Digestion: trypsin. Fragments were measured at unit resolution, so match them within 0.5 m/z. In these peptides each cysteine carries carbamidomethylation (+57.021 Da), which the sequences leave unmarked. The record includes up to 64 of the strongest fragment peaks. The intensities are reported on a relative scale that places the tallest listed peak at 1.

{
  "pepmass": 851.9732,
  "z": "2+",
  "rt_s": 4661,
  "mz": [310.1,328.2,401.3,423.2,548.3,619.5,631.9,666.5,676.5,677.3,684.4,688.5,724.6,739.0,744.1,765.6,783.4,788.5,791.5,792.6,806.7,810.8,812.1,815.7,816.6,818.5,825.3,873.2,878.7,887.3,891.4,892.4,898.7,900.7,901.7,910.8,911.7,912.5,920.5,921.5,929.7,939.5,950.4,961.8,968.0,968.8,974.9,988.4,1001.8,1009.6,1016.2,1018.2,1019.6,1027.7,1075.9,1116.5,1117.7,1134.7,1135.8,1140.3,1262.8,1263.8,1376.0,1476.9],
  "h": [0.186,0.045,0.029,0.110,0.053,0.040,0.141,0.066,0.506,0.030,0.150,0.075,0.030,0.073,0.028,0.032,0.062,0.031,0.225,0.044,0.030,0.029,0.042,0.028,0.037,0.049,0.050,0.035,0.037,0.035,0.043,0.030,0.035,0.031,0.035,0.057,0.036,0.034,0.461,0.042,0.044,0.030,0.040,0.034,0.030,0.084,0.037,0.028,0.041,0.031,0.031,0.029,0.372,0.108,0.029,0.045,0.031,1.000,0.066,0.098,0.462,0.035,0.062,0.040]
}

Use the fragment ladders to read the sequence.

Precursor: m/z 851.9732; charge: 2+; neutral mass: 1701.932 Da.

y series, read from the C-terminus, starting from water plus a proton (19.018):
y? 401.3: +382.3 = an unresolved gap
y? 548.3: +147.0 = F
y? 619.5: +71.2 = A
y? 676.5: +57.0 = G
y? 791.5: +115.0 = D
y? 920.5: +129.0 = E
y? 1019.6: +99.1 = V
y? 1134.7: +115.1 = D
y? 1262.8: +128.1 = K/Q
y? 1376.0: +113.2 = L/I
y? 1476.9: +100.9 = T
MH+ minus the last y ion: 226.0 = a gap that may be E + P, or L/I + L/I (this step gives no order)

Beginning at a proton (1.007), read the b ions from the N-terminus:
b? 328.2: +327.2 = an unresolved gap
b? 684.4: +356.2 = an unresolved gap
b? 783.4: +99.0 = V
b? 912.5: +129.1 = E
b? 1027.7: +115.2 = D

Together the steps give [gap 226.0]TL(K/Q)DVEDGAF[gap 382.3], with each open stretch written as its mass. L is written for L/I.

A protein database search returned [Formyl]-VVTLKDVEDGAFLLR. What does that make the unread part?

226.0: [Formyl]-VV, 226.132 by calculation
382.3: LLR, 382.269 by calculation
Its calculated mass is 1701.930 Da, and the precursor gives 1701.932.

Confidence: strong, 90%
Fragment ions: 401.3: y3; 548.3: y4; 619.5: y5; 676.5: y6; 791.5: y7; 920.5: y8; 1019.6: y9; 1134.7: y10; 1262.8: y11; 631.9: y11++; 1376.0: y12; 688.5: y12++; 1476.9: y13; 739.0: y13++; 788.5: y14++; 328.2: b3; 684.4: b6; 783.4: b7; 912.5: b8; 1027.7: b9; 310.1: b3-H2O; 423.2: b4-H2O; 666.5: b6-H2O; 1009.6: b9-H2O; 792.6: y7 13C; 921.5: y8 13C; 1135.8: y10 13C; 1263.8: y11 13C